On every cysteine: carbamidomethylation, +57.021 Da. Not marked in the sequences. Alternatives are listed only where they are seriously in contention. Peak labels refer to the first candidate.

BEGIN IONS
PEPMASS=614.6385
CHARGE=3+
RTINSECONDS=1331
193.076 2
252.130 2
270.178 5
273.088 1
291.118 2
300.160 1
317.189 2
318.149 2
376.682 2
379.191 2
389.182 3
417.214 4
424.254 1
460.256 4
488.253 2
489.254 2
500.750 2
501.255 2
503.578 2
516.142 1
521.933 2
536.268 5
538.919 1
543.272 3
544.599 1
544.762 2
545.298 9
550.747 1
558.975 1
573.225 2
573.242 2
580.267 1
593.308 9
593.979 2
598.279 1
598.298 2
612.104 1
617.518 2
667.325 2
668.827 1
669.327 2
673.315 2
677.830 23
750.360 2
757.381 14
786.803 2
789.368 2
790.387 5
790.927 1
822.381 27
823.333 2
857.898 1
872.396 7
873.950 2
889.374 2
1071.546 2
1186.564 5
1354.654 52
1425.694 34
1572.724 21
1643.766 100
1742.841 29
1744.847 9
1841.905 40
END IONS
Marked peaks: 317.189 y3 | 545.298 y5 | 757.381 y7 | 379.191 y7^2 | 872.396 y8 | 500.750 y9^2 | 1071.546 y10 | 536.268 y10^2 | 1186.564 y11 | 1354.654 y13 | 677.830 y13^2 | 1425.694 y14 | 1572.724 y15 | 1643.766 y16 | 822.381 y16^2 | 1742.841 y17 | 270.178 b3 | 417.214 b4 | 488.253 b5 | 543.272 b11^2 | 300.160 y3-NH3 | 668.827 y13-H2O^2 | 669.327 y13-NH3^2 | 790.387 y16-CH4SO^2 | 424.254 b5-CH4SO | 460.256 a5 | 593.308 precursor-CH4SO^3 | 1841.905 precursor | 318.149 int(VAM[Oxidation]) | 389.182 int(VAM[Oxidation]A) | 598.279 int(PADAKD) | 501.255 y9^2+i
Leading candidate: VVAM[Oxidation]APADAKDPDLDAAR
Probability correct: 0.99
Other candidates: none close
Elemental formula: C77H128N22O28S | Calculated mass: 1840.8989 Da | Error: -2.8 ppm | Intensity explained: 87% | Bonds covered: 12 of 17 | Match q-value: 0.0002 | Organism: Caulobacter vibrioides | Specificity: one end was not made by the enzyme

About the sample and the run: Sample: Caulobacter vibrioides NA1000. Protease used: trypsin. Instrument for these spectra: timsTOF Pro.